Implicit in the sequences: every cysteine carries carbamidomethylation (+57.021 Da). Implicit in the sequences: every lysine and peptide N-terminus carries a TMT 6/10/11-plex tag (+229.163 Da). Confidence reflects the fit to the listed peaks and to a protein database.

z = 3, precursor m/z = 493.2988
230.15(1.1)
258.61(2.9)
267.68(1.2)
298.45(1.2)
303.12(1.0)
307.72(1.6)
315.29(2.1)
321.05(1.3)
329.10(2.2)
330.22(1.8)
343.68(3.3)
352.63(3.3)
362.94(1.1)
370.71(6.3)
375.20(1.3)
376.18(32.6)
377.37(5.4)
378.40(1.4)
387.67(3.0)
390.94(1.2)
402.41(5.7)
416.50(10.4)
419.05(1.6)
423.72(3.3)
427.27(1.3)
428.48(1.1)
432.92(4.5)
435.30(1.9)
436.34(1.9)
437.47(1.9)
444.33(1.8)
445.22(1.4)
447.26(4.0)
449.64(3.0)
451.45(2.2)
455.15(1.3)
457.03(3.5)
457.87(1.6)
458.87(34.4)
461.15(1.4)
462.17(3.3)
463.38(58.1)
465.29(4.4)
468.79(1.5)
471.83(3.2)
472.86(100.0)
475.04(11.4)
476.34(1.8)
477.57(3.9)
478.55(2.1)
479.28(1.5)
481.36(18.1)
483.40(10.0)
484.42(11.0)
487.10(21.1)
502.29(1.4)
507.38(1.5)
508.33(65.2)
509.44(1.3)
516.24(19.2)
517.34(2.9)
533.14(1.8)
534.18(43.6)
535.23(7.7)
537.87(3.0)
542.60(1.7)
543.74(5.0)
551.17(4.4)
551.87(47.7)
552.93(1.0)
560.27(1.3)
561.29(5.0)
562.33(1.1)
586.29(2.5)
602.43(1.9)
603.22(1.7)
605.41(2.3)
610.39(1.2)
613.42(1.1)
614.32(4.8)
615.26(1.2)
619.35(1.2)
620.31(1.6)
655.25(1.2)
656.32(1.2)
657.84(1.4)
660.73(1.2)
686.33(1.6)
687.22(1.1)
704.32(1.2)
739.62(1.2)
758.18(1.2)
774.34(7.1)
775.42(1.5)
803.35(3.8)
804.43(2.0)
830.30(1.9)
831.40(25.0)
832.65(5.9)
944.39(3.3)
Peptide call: IGTLCGIASK - almost certain, 99%
Precursor error: +0.4 ppm; Explained intensity: 63%
Peak annotations: 472.86 -> b7++, 508.33 -> b8++, 463.38 -> y2, 551.87 -> b9++, 534.18 -> y3, 376.18 -> y1, 831.40 -> b6, 516.24 -> y3-H2O, 416.50 -> b6++, 535.23 -> y3 13C, 774.34 -> b5, 377.37 -> y1 13C, 614.32 -> b4, 432.92 -> y6++, 944.39 -> b7, 352.63 -> y5++, 387.67 -> b5++, 517.34 -> y3-H2O 13C, 586.29 -> a4, 775.42 -> b5 13C, 615.26 -> b4 13C

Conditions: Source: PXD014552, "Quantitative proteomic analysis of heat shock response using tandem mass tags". The sample derives from Saccharomyces cerevisiae. Experimental condition: run type: fraction series; method: TMT 2-plex, multinotch SPS-MS3, Orbitrap Fusion; fraction: fraction 6. Expect fragment mass errors of up to 0.5 m/z.